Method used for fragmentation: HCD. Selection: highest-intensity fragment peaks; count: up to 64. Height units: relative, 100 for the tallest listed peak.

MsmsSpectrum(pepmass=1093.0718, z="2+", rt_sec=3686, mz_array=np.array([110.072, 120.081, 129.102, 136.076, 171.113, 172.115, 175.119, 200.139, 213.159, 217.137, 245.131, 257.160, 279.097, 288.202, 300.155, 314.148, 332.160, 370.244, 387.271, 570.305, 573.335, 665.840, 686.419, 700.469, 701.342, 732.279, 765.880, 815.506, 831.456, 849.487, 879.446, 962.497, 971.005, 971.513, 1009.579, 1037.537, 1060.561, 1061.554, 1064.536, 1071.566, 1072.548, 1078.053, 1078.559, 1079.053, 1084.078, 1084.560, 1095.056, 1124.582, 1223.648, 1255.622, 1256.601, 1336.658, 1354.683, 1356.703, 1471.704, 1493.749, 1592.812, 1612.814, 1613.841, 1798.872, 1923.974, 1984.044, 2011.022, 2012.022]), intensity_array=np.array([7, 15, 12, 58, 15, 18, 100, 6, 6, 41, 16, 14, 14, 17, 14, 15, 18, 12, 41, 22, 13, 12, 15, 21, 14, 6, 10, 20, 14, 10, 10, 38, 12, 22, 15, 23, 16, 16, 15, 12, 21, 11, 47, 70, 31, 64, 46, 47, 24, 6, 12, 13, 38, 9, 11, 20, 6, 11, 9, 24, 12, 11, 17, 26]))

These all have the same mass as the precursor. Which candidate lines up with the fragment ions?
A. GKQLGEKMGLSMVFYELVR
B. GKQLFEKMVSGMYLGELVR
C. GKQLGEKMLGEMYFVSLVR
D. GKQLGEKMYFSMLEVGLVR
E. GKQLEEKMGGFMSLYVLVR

GKQLFEKMVSGMYLGELVR (B).

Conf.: fairly confident, 85%
Assignments:
y1 +R: 175.119
y3 +LV: 387.271
y5 +GE: 573.335
y6 +L: 686.419
y7 +Y: 849.487
y9 +GM: 1037.537
y10 +S: 1124.582
y11 +V: 1223.648
y12 +M: 1354.683
b7: 831.456
b8 +M: 962.497
b12: 1336.658
b14 +YL: 1612.814
b16 +GE: 1798.872
b18 +LV: 2011.022
y2-NH3: 257.160
y3-NH3: 370.244
prec-H2O(2+): 1084.078
prec-NH3(2+): 1084.560
int(LG): 171.113
int(LV): 213.159
int(LGE): 300.155
immonium F: 120.081
immonium Y: 136.076
b18 13C: 2012.022